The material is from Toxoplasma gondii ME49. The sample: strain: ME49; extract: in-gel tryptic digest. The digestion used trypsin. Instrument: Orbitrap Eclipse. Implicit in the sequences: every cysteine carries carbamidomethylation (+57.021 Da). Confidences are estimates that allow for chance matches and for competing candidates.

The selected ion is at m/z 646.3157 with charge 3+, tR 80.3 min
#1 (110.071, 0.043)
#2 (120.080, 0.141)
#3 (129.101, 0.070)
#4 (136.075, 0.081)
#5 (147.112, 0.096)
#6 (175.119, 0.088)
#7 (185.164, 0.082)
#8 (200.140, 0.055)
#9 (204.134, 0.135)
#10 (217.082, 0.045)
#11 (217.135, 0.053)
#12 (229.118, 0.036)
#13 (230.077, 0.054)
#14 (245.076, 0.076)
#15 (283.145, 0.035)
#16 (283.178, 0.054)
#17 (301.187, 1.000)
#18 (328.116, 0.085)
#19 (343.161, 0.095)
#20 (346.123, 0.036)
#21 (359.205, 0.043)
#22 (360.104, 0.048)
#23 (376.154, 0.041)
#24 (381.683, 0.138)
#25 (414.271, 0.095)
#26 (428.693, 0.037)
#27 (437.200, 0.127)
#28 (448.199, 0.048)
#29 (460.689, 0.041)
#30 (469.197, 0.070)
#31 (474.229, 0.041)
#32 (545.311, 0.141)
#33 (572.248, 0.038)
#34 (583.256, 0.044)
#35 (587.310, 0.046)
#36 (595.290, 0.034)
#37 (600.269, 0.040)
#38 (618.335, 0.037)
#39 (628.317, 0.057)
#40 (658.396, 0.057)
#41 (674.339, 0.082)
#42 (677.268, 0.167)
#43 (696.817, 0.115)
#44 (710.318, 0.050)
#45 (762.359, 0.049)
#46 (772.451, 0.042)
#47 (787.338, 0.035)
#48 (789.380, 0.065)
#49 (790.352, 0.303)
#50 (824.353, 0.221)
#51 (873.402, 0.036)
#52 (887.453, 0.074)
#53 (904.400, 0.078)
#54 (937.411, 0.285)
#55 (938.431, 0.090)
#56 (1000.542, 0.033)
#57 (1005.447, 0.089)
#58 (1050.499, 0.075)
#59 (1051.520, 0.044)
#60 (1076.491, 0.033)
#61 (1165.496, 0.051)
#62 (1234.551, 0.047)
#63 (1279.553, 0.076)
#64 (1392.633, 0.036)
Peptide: FYHNDLM(+15.99)LDNIMIPGK (very high, 99%)
Modifications: oxidation on M7 | Formula: C87H133N21O25S2 | Monoisotopic mass: 1935.9223 Da | Precursor error: +1.5 ppm | Share of listed intensity explained: 56% | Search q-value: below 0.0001 | Source protein: Uncharacterized protein (TGME49_217510, S8G8Y2) | Residues: 275-290 | Stretches of unproven order: F1-H3, N4-D5, L8-D9
Labelled peaks: imm(H) at 110.07 | imm(F) at 120.08 | y1-H2O at 129.10 | imm(Y) at 136.08 | y1 at 147.11 | y2 at 204.13 | internal DL at 229.12 | internal ND at 230.08 | a2 at 283.15 | y3-H2O at 283.18 | y3 at 301.19 | internal NDL at 343.16 | internal DLM(+15.99) at 376.15 | y4 at 414.27 | b3 at 448.20 | b7-NH3²⁺ at 460.69 | b7²⁺ at 469.20 | y5 at 545.31 | b9²⁺ at 583.26 | y6 at 658.40 | b5 at 677.27 | b11²⁺ at 696.82 | a6 at 762.36 | b6 at 790.35 | y9 at 1000.54 | b9 at 1165.50 | b10 at 1279.55 | b11 at 1392.63